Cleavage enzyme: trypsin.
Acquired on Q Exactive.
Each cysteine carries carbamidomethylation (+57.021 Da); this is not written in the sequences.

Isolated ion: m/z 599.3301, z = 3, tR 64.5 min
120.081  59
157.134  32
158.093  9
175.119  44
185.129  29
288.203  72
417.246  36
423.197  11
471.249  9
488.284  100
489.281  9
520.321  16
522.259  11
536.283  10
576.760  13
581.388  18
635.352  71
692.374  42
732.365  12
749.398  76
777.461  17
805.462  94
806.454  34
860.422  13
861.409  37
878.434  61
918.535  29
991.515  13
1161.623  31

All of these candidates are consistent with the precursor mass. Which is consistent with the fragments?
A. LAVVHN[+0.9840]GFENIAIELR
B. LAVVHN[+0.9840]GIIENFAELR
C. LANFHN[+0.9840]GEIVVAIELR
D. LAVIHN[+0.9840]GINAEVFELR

B

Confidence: 0.95
Labelled peaks:
ion	m/z
y1	175.119
y2	288.203
y3	417.246
y4	488.284
y6	749.398
y7	878.434
y8	991.515
b2	185.129
b5	520.321
b6	635.352
b7	692.374
b8	805.462
b9	918.535
b11	1161.623
y1-NH3	158.093
y4-NH3	471.249
y6-NH3	732.365
y7-H2O	860.422
y7-NH3	861.409
a2	157.134
a8	777.461
int HN[+0.9840]GI	423.197
F immonium	120.081